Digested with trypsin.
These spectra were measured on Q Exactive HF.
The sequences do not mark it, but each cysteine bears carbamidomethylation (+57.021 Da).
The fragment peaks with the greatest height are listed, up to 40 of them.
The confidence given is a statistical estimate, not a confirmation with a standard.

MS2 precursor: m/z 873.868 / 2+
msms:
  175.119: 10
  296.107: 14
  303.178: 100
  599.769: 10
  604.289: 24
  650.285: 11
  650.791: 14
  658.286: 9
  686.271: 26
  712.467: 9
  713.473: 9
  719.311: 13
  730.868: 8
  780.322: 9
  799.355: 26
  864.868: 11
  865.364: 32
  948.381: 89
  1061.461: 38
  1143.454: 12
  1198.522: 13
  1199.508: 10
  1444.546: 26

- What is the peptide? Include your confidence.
  STSGDTHLGGDDWDQR
Probability correct: 0.99

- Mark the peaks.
  y1 (175.119); y2 (303.178); y10 2+ (599.769); y4 (604.289); y11 2+ (650.285); y11 2+ iso1 (650.791); b7 (686.271); y5 (719.311); b8 (799.355); prec-H2O 2+ (864.868); prec-NH3 2+ (865.364); y8 (948.381); y9 (1061.461); b12 (1143.454); y10 (1198.522); b14 (1444.546)

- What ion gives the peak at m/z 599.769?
  At m/z 599.769: y10 2+, corresponding to the last 10 residues (HLGGDDWDQR), charge 2+.

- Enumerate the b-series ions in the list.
  b7, b8, b12 and b14.

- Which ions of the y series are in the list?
  y1, y2, y4, y5, y8, y9, y10 and y11.